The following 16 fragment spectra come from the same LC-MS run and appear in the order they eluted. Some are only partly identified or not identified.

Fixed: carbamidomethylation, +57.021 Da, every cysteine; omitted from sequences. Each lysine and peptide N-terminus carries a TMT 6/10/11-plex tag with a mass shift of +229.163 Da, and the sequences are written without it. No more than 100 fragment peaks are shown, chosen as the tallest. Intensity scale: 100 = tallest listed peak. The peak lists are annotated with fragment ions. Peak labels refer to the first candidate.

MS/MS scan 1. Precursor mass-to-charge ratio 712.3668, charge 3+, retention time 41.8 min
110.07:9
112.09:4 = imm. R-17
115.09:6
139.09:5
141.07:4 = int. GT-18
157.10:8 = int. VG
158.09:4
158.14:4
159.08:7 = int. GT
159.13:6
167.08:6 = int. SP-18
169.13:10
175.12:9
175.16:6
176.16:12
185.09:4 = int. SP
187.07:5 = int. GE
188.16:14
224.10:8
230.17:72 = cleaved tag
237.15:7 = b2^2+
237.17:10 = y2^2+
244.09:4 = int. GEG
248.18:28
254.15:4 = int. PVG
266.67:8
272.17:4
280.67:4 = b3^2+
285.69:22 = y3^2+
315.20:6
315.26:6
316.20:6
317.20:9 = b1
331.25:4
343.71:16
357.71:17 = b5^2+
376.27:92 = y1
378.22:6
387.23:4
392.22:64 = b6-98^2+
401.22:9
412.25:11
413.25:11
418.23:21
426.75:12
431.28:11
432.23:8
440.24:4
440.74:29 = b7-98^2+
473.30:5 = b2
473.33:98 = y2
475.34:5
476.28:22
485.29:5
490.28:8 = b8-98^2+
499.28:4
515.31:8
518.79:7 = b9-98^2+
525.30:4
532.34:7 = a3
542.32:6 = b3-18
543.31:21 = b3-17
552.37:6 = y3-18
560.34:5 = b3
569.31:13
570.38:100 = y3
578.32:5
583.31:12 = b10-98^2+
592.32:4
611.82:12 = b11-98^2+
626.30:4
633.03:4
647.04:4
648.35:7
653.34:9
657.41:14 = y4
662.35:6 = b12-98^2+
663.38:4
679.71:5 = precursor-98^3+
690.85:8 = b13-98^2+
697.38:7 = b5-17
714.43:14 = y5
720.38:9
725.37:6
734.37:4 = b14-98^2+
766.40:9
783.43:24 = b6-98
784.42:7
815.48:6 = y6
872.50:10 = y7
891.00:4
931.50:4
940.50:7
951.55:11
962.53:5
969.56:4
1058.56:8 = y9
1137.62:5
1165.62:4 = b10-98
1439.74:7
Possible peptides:
  SRSPGS[Phospho]PVGEGTGSPPK | near certain
Order not shown by the fragments: P4-G5, S6-V8, G9-E10

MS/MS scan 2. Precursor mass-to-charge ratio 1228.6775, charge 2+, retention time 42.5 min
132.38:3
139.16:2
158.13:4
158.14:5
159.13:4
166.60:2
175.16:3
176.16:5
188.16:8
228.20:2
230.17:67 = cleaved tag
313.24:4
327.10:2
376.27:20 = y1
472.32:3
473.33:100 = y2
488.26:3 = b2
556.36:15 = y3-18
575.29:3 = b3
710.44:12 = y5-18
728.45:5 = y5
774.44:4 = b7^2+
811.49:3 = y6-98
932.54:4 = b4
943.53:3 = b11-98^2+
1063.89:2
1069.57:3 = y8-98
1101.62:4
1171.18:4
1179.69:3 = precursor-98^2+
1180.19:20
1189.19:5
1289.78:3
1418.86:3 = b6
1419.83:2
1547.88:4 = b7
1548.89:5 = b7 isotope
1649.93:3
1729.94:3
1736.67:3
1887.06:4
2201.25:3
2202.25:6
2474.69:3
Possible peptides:
  EESKKEET[Phospho]PGTPK | very likely
  EESKKEETPGT[Phospho]PK | long shot
Too few site-determining ions to place the modification firmly.
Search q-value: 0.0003; Order not shown by the fragments: E1-E2, K5-E6, P9-T11

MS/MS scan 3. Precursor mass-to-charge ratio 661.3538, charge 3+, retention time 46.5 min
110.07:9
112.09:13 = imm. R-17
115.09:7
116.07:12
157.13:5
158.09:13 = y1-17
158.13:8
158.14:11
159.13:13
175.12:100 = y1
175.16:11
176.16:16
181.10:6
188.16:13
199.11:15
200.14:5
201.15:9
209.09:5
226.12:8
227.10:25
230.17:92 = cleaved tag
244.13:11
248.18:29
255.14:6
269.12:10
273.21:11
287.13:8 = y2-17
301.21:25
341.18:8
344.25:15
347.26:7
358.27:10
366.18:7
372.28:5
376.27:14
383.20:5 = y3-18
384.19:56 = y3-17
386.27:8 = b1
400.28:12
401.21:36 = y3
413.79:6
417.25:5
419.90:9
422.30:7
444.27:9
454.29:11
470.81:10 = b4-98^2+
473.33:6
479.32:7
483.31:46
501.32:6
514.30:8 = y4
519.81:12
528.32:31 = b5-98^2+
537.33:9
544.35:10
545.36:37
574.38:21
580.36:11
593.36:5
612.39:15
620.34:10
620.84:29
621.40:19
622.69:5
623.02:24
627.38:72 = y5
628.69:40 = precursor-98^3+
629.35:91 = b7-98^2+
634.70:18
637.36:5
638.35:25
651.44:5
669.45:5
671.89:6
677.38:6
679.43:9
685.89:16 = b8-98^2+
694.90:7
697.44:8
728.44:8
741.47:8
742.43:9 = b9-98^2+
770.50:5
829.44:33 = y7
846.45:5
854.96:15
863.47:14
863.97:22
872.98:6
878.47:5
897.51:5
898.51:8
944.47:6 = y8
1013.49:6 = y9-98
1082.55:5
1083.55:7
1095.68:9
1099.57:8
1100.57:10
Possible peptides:
  RKQS[Phospho]DSDLIPER | near certain
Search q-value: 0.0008; Order not shown by the fragments: K2-S4, S6-D7, P10-E11

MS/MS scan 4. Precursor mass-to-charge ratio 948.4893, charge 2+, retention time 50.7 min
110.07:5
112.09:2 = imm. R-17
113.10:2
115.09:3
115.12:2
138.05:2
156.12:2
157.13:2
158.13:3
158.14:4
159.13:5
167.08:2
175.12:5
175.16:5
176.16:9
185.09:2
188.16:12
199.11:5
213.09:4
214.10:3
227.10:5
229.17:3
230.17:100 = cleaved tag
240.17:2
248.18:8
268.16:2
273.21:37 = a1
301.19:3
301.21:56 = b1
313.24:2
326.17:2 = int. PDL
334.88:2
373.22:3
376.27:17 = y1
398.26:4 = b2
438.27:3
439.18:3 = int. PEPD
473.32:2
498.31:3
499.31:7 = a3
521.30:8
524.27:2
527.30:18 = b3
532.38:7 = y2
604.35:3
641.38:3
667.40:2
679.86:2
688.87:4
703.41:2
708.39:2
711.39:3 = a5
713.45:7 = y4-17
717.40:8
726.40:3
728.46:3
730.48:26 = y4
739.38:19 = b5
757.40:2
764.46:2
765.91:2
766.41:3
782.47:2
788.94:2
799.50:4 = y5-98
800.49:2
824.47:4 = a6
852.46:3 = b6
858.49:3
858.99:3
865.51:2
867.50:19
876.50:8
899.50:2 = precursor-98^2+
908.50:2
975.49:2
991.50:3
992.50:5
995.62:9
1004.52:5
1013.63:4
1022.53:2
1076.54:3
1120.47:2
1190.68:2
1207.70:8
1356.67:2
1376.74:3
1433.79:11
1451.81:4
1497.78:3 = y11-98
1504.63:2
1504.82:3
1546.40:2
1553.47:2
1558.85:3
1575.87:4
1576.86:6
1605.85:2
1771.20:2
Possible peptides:
  APEPDLM[Oxidation]S[Phospho]PTRK | near certain
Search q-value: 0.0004; Order not shown by the fragments: P4-D5, M7-S8, P9-T10

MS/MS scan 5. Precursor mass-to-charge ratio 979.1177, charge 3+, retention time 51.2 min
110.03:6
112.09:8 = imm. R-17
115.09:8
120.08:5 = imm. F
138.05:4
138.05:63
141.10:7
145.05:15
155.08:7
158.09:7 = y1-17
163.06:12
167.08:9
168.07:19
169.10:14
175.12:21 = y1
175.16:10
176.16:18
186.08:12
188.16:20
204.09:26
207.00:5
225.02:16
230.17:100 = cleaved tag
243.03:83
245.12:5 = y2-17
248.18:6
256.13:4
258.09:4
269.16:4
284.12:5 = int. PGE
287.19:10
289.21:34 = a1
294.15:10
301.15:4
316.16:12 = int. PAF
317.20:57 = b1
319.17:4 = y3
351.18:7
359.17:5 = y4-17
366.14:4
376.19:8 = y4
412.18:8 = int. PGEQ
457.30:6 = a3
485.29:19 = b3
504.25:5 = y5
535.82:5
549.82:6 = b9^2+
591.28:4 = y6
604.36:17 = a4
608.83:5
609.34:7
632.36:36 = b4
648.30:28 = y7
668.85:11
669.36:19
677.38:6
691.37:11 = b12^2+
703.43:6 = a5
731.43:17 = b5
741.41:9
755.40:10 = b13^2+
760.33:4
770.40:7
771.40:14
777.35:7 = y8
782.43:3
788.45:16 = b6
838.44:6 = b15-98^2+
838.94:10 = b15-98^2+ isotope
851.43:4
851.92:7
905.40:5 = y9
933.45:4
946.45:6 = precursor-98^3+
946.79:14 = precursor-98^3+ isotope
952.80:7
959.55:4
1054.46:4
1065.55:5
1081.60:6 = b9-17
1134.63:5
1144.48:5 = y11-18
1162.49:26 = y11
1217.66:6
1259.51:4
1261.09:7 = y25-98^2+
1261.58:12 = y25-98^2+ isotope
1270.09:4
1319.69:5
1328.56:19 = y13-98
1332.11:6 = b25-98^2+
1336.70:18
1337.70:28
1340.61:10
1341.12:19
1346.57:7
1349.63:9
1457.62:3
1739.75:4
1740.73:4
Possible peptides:
  SPAFVGPGRPGEQPS[Phospho]PCQEGSQGGSR | near certain
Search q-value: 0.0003; Order not shown by the fragments: P2-A3, P7-R9, P10-E12, P14-S15, P16-C17, G24-S25

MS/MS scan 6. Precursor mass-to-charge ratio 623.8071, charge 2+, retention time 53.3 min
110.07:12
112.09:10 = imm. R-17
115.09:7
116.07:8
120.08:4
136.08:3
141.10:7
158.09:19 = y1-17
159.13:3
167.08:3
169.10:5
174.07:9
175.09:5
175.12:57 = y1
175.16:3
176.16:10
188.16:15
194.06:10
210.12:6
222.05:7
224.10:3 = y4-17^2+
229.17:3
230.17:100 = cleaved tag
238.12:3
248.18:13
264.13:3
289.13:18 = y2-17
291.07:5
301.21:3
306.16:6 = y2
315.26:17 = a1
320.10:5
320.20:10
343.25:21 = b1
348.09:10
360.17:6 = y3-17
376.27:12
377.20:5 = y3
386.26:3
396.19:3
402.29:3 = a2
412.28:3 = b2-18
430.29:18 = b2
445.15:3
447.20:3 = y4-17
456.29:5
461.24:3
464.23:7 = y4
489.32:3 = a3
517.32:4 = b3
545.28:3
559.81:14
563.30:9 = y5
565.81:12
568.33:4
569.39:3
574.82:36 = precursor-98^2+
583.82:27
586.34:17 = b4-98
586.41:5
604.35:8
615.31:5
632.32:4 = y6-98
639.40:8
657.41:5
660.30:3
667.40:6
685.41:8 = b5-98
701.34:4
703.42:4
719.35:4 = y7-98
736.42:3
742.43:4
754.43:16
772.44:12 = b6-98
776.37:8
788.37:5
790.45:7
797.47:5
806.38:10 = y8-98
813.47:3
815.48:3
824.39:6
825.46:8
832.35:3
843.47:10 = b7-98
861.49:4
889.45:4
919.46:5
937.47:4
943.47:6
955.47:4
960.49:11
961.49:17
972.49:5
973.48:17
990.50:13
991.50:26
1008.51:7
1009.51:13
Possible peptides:
  LSSS[Phospho]VSAMR | very likely
Order not shown by the fragments: none

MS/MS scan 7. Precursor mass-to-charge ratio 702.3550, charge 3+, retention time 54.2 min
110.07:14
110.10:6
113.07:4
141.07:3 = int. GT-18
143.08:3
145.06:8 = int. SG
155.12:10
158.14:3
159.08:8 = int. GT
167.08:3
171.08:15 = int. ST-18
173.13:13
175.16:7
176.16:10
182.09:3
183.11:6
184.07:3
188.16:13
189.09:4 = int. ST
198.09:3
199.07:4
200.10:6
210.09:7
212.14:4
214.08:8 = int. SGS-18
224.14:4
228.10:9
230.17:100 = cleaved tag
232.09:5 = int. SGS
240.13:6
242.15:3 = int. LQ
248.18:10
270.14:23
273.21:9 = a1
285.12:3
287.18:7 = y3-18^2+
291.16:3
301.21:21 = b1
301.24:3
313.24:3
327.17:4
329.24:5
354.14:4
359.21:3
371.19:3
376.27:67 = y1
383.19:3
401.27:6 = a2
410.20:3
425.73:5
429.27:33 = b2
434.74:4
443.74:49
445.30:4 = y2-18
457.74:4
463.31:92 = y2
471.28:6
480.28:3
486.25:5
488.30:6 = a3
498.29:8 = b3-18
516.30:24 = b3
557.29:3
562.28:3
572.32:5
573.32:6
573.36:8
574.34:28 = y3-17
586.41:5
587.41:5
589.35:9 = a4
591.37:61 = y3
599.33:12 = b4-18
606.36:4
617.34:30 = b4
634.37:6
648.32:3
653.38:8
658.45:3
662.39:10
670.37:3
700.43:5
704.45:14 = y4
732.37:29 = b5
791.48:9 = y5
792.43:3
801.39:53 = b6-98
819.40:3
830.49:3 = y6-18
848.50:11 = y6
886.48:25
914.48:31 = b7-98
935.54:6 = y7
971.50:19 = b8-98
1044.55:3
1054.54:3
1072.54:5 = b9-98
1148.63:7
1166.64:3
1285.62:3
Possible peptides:
  AQSTDS[Phospho]LGTSGSLQSK | near certain
Order not shown by the fragments: S6-T9

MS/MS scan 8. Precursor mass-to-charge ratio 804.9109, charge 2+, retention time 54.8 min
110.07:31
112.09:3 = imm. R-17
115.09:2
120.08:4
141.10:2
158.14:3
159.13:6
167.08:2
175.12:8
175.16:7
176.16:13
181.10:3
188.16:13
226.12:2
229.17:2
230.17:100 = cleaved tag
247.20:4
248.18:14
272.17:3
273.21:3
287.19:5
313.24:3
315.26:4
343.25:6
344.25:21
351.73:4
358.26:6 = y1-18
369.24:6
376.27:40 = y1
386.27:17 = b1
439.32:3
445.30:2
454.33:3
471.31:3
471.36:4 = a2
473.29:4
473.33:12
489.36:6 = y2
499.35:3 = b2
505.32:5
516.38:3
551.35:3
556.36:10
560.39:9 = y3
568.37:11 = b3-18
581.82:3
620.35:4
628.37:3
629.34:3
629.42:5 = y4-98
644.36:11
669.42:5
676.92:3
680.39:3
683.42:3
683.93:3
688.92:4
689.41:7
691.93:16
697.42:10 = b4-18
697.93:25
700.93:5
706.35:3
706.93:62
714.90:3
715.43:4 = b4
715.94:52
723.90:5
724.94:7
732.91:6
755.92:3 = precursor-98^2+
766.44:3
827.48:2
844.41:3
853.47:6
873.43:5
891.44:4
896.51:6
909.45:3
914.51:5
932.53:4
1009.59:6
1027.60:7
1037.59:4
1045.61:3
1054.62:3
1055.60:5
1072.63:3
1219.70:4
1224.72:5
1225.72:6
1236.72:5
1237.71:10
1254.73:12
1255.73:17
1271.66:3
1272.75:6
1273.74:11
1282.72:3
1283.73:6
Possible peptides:
  RLSES[Phospho]S[Phospho]ALK | likely
  RLS[Phospho]ESS[Phospho]ALK | long shot
Too few site-determining ions to place the modification firmly.

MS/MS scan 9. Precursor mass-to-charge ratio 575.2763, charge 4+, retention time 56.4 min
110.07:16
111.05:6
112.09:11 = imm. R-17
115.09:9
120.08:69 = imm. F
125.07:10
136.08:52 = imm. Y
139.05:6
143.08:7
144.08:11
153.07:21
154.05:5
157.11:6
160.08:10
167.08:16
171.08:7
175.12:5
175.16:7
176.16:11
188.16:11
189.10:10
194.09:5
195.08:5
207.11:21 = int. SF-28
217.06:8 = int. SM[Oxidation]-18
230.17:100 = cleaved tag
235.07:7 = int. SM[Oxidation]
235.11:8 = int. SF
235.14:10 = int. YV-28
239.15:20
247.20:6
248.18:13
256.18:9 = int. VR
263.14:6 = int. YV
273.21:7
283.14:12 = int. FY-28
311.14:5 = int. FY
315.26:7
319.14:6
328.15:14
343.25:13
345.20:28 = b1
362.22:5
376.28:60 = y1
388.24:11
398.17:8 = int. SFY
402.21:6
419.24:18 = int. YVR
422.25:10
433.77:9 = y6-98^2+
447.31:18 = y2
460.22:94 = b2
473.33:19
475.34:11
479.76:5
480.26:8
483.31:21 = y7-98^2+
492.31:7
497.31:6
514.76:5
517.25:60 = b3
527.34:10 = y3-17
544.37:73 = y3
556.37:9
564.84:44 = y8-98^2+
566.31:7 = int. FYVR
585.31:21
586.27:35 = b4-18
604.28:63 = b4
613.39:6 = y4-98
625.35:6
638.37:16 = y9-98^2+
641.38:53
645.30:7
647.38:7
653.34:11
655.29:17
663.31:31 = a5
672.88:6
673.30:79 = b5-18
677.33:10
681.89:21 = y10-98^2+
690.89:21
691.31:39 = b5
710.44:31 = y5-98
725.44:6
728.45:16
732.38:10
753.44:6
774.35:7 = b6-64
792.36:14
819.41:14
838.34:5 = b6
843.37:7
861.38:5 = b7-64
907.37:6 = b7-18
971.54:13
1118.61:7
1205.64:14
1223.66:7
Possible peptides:
  DDGSSM[Oxidation]SFYVRPS[Phospho]PAK | near certain
Order not shown by the fragments: S7-S13

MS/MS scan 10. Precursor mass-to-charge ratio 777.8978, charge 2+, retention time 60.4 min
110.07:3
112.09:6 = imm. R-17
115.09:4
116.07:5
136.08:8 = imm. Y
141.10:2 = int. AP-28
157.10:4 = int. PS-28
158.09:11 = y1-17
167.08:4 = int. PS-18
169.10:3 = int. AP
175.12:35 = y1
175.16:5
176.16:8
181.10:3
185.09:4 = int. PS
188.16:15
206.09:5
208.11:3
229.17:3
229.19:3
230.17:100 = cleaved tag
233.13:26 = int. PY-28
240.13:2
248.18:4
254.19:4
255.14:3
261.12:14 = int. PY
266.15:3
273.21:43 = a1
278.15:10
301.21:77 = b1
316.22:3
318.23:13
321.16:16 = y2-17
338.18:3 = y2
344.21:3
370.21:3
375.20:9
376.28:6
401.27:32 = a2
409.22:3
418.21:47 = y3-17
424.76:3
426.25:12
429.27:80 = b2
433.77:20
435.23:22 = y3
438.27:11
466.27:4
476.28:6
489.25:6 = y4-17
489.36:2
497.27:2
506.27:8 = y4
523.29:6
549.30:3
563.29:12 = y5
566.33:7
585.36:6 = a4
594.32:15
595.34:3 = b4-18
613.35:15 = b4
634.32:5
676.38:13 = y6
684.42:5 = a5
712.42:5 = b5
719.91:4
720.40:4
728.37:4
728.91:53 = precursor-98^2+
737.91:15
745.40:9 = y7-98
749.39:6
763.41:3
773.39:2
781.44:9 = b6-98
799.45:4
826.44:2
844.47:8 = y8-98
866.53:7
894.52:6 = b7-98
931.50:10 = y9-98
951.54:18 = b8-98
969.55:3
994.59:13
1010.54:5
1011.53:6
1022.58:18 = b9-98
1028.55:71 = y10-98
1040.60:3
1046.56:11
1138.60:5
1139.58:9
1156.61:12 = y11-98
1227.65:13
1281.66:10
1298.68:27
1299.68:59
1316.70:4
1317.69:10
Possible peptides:
  AQPSVS[Phospho]LGAPYR | near certain
Order not shown by the fragments: P3-S4

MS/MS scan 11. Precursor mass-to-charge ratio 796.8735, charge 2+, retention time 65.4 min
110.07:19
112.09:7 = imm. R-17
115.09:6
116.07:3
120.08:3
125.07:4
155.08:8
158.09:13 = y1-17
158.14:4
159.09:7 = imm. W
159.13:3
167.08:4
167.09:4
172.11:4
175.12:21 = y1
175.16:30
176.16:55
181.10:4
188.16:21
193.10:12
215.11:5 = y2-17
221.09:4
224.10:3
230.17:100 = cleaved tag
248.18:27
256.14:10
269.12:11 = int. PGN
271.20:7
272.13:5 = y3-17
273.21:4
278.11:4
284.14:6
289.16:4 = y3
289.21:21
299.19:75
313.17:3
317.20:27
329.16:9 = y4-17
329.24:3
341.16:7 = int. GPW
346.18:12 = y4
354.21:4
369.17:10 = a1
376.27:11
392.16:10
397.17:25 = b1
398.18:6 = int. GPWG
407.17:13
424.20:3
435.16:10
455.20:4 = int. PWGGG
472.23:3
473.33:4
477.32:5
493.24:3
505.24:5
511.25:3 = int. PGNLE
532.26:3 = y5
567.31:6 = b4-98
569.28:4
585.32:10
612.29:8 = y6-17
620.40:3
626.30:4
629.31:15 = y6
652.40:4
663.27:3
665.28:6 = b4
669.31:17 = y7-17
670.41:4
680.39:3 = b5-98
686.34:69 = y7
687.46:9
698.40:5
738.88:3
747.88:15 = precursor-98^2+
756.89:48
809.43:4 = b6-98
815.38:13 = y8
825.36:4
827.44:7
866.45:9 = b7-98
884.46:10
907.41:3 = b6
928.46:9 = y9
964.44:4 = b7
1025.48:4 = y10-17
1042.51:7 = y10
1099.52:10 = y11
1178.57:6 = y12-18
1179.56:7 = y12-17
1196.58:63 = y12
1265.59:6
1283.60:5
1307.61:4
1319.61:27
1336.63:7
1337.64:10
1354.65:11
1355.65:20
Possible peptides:
  S[Phospho]PGNLEGPWGGGR | near certain
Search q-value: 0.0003; Order not shown by the fragments: none

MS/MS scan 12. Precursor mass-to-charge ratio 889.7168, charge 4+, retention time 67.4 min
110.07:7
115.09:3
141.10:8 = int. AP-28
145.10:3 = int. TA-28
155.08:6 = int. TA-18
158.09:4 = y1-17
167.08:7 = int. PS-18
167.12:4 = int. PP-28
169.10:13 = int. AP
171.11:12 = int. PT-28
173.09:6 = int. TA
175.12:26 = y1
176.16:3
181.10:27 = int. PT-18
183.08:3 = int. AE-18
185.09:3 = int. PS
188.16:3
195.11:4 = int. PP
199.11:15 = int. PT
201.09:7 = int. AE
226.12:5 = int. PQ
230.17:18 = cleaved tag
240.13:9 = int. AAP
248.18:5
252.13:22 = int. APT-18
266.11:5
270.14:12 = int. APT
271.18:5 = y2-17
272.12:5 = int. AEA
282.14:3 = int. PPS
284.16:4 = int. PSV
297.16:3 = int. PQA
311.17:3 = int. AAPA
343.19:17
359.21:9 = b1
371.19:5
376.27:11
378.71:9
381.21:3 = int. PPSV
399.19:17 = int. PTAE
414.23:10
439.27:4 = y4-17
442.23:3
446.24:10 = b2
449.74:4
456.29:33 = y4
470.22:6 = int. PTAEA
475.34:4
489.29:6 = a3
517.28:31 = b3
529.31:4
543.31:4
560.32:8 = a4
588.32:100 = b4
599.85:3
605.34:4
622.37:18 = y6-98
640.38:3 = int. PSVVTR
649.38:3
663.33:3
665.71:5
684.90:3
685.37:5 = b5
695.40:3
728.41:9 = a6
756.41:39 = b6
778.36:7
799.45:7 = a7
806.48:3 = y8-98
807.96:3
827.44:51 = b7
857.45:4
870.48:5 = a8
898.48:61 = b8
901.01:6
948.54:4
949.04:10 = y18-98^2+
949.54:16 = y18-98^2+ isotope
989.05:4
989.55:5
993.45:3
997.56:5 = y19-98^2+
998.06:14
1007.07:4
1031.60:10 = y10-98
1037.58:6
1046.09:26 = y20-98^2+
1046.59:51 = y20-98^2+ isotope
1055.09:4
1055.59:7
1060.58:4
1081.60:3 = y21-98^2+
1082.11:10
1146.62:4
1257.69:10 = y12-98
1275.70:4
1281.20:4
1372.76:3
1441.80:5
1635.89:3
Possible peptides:
  ESAAPAAAPTAEAPPPSVVTRPEPQALPS[Phospho]PAIR | very likely
Order not shown by the fragments: P9-S29, P30-I32

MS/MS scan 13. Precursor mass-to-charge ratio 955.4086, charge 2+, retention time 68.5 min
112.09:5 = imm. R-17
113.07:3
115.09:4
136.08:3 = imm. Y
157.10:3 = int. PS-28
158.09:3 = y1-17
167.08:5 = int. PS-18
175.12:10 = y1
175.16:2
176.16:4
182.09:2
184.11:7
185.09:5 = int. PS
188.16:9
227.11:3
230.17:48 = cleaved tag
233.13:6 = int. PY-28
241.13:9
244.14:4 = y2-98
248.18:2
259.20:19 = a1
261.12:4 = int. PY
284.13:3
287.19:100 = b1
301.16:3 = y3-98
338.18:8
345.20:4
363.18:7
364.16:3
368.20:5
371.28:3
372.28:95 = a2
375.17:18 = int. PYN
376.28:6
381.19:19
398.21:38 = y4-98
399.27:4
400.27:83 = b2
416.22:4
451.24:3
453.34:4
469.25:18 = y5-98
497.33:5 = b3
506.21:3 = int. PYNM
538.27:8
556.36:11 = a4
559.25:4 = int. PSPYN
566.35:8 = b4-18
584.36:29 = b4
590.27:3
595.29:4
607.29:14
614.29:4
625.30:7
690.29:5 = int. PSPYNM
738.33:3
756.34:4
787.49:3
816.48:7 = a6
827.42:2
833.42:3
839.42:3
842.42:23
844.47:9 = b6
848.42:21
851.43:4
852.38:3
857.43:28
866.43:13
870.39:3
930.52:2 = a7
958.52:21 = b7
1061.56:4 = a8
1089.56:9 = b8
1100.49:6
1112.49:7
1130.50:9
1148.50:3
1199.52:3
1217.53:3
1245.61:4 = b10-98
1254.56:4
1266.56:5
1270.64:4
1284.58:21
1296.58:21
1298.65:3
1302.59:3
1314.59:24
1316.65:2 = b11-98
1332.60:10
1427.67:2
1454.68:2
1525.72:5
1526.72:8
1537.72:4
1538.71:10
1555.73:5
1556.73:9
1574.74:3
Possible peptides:
  GLPSPYNMSS[Phospho]APGS[Phospho]R | likely
  GLPSPYNMS[Phospho]SAPGS[Phospho]R | long shot
Too few site-determining ions to place the modification firmly.

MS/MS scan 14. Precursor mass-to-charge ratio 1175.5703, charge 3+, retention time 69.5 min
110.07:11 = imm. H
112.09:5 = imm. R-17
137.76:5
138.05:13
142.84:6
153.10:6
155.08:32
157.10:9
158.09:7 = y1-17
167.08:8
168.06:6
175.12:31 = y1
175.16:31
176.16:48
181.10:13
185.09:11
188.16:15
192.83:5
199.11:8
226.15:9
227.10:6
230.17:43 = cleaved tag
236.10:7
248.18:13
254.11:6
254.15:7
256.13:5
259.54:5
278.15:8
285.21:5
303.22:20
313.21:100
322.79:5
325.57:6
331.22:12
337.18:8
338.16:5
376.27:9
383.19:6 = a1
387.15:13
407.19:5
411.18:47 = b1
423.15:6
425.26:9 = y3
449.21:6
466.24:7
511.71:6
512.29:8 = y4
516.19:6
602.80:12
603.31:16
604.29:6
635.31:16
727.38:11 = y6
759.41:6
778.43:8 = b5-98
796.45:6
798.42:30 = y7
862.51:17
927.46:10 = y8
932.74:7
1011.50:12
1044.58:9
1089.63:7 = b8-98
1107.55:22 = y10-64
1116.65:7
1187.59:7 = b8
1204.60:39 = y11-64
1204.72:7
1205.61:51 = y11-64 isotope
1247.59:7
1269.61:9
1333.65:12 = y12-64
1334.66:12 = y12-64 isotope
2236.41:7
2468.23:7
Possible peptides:
  T[Phospho]PPRDLPTIPGVTSPSSDEPPM[Oxidation]EASQSHLR | toss-up
  TPPRDLPT[Phospho]IPGVTSPSSDEPPM[Oxidation]EASQSHLR | long shot
  TPPRDLPTIPGVTS[Phospho]PSSDEPPM[Oxidation]EASQSHLR | long shot
Too few site-determining ions to place the modification firmly.

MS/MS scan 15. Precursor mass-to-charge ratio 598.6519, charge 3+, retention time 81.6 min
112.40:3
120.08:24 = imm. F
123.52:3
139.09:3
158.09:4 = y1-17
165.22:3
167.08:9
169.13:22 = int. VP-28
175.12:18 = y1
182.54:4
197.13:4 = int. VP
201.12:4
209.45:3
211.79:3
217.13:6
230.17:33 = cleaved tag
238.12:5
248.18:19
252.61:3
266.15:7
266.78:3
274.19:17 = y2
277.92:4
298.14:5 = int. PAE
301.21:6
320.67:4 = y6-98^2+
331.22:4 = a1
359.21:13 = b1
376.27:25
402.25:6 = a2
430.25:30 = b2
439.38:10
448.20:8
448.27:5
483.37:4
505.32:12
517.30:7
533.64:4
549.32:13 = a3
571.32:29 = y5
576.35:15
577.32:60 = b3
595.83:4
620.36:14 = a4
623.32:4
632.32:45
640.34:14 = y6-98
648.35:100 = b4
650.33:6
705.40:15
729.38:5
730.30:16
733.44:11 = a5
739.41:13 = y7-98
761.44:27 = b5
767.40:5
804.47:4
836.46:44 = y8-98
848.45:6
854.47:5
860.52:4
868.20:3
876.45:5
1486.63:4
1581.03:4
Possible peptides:
  EAFAIVPVS[Phospho]PAEVR | near certain
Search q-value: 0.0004; Order not shown by the fragments: V6-S9, P10-E12

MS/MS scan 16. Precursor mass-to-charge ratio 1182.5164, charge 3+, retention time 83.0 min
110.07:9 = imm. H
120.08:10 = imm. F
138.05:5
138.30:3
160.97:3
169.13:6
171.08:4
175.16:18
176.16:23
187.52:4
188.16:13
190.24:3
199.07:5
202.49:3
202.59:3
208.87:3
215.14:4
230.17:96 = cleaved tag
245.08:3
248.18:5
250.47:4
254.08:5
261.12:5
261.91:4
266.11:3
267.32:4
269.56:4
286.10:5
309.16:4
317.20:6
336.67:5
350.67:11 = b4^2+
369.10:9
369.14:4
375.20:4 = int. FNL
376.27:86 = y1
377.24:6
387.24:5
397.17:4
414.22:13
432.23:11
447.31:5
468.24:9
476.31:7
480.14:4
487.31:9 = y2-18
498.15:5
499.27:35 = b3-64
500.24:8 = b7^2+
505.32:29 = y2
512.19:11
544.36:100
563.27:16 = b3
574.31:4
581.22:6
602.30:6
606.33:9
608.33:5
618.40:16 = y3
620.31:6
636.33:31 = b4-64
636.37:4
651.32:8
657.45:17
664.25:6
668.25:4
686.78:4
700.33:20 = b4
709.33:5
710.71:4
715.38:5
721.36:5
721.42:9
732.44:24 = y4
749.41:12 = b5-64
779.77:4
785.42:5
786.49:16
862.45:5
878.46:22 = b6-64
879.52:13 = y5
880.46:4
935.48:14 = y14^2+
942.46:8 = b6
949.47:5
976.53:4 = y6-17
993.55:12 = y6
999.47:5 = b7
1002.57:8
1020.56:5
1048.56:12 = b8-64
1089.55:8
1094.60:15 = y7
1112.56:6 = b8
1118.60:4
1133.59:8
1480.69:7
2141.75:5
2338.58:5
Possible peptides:
  M[Oxidation]ADHLEGLS[Phospho]S[Phospho]DDEETSTDITNFNLEK | long shot
  M[Oxidation]ADHLEGLSSDDEETS[Phospho]T[Phospho]DITNFNLEK | long shot
  M[Oxidation]ADHLEGLSS[Phospho]DDEETS[Phospho]TDITNFNLEK | long shot
  M[Oxidation]ADHLEGLSS[Phospho]DDEETST[Phospho]DITNFNLEK | long shot
Too few site-determining ions to place the modification firmly.

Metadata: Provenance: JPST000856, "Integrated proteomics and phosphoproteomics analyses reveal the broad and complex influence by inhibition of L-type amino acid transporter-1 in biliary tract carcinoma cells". The sample is from Homo sapiens. The protein sample was treated with trypsin for digestion. The spectra were recorded on Q Exactive.